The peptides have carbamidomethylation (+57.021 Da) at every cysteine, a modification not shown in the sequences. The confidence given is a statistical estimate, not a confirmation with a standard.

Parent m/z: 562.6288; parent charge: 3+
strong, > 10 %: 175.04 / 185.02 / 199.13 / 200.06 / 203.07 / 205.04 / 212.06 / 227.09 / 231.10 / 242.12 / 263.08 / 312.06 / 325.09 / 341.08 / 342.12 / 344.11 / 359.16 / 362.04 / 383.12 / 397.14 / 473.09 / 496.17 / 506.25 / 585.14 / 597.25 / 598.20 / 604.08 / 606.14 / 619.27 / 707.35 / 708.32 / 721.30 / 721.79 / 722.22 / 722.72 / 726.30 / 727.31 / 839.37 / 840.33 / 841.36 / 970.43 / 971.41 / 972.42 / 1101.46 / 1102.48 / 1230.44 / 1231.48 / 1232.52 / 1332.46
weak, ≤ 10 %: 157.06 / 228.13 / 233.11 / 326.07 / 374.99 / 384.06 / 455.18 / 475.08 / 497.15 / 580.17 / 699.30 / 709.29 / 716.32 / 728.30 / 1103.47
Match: ILQTEMMIETLAHR
How sure: 0.99
Lower-ranked matches: none close
Chemical formula: C72H124N20O22S2; Backbone bonds with an ion: 11 of 13; Residues whose order the peaks leave open: Q3-T4
Labelled peaks: 175.04 [y1] | 199.13 [a2] | 227.09 [b2] | 312.06 [y2] | 383.12 [y3] | 384.06 [y3 iso1] | 496.17 [y4] | 585.14 [b5] | 597.25 [y5] | 598.20 [y5 iso1] | 699.30 [b6-NH3] | 708.32 [y6-H2O] | 716.32 [b6] | 721.30 [y12-H2O++] | 726.30 [y6] | 727.31 [y6 iso1] | 839.37 [y7] | 840.33 [y7 iso1] | 970.43 [y8] | 971.41 [y8 iso1] | 1101.46 [y9] | 1230.44 [y10]

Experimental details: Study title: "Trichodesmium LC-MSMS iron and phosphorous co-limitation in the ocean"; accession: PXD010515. The sample derives from Trichodesmium erythraeum IMS101. Conditions of this sample: strain: IMS101. The enzyme used for digestion was trypsin. Spectra were acquired on Orbitrap Fusion. Fragment m/z values are accurate only to about 0.5.